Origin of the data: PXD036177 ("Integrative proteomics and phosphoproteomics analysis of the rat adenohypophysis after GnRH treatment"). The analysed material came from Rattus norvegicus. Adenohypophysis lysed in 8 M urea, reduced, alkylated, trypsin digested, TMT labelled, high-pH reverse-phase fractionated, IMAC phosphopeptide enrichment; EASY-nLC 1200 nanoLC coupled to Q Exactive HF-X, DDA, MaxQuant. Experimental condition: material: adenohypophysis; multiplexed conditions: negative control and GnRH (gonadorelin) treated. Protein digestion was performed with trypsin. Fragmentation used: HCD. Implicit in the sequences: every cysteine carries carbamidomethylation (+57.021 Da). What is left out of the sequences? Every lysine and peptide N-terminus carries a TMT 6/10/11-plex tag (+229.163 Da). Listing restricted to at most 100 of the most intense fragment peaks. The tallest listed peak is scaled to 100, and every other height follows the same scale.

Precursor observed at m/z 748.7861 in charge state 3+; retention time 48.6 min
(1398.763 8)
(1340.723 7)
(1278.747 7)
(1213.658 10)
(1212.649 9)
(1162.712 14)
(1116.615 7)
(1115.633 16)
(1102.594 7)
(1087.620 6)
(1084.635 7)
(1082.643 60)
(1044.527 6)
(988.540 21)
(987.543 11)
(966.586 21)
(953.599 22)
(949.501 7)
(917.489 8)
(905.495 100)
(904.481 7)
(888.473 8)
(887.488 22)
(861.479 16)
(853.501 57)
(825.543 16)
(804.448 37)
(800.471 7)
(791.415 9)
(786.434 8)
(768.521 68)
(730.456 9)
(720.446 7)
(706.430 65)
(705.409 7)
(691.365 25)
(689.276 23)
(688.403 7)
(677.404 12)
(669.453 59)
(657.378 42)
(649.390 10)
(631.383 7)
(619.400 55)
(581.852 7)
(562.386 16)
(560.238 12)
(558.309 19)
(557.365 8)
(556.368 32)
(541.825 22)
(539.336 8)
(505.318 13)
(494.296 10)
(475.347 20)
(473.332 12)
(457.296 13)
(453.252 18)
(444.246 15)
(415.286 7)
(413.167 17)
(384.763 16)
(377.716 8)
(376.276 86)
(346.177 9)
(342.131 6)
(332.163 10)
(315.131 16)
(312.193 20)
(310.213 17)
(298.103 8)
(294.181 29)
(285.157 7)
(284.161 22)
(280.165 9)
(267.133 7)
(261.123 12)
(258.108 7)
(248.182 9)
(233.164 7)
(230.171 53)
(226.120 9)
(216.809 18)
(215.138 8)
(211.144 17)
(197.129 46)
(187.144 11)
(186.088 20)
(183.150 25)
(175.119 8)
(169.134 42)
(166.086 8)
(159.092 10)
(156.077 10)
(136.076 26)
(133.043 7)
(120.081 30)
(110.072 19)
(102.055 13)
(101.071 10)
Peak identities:
| m/z | ion |
|---|---|
| 376.276 | y1 |
| 475.347 | y2 |
| 562.386 | y3 |
| 619.400 | y4 |
| 706.430 | y5 |
| 853.501 | y6 |
| 966.586 | y7 |
| 1162.712 | y9 |
| 581.852 | y9++ |
| 457.296 | b2 |
| 556.368 | b3 |
| 669.453 | b4 |
| 768.521 | b5 |
| 825.543 | b6 |
| 953.599 | b7 |
| 1082.643 | b8 |
| 539.336 | b3-NH3 |
| 285.157 | internal VGQ |
| 310.213 | internal PVL |
| 315.131 | internal GQE |
| 101.071 | immonium Q |
| 102.055 | immonium E |
| 120.081 | immonium F |
| 230.171 | intact tag |
Assignment: QVVLVGQEPVLFSGSVK
How sure: secure
Alternative assignments: -
Calculated monoisotopic mass: 2243.3295 Da; Mass error: +3.1 ppm; Explained intensity: 41%; Bonds covered: 14 of 16; Order not fixed by the main ion series: Q1-V2, P9-V10